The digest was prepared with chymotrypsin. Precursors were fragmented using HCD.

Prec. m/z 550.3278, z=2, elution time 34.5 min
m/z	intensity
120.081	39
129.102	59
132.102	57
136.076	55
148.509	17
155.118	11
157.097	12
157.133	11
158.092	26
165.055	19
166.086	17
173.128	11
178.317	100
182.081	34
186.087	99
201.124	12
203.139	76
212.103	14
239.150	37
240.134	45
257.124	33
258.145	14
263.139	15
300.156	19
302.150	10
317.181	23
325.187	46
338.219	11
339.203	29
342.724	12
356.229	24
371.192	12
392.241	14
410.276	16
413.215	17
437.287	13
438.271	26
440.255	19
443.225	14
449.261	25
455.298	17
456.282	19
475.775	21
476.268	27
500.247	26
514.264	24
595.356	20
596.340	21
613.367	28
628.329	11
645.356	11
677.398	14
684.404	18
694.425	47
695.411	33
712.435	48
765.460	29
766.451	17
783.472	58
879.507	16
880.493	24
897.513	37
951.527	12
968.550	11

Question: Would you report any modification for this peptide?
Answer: No modifications to list.

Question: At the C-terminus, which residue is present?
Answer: The residue is leucine or isoleucine (L/I).

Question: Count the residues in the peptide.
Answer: A total of 11 residues.

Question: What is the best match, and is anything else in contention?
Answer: QKVVTGVANAL
Confidence in the match: high, 99%

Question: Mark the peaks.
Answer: 132.102: y1; 203.139: y2; 317.181: y3; 645.356: y7; 356.229: b3; 455.298: b4; 613.367: b6; 712.435: b7; 783.472: b8; 392.241: b8++; 897.513: b9; 449.261: b9++; 968.550: b10; 300.156: y3-NH3; 371.192: y4-NH3; 628.329: y7-NH3; 239.150: b2-H2O; 240.134: b2-NH3; 338.219: b3-H2O; 339.203: b3-NH3; 437.287: b4-H2O; 438.271: b4-NH3; 595.356: b6-H2O; 596.340: b6-NH3; 694.425: b7-H2O; 695.411: b7-NH3; 765.460: b8-H2O; 766.451: b8-NH3; 879.507: b9-H2O; 880.493: b9-NH3; 440.255: b9-H2O++; 951.527: b10-NH3; 475.775: b10-H2O++; 476.268: b10-NH3++; 129.102: internal GV-CO; 157.097: internal GV; 158.092: internal AN-CO; 173.128: internal VT-CO; 186.087: internal AN; 201.124: internal VT; 257.124: internal ANA; 258.145: internal VTG

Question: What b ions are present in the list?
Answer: b3, b4, b6, b7, b8, b9 and b10.

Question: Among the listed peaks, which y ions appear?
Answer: y1, y2, y3 and y7.

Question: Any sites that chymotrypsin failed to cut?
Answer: No missed sites.

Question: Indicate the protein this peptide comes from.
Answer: Hemoglobin fetal subunit beta (P02081, Bos taurus), residues 130 to 140.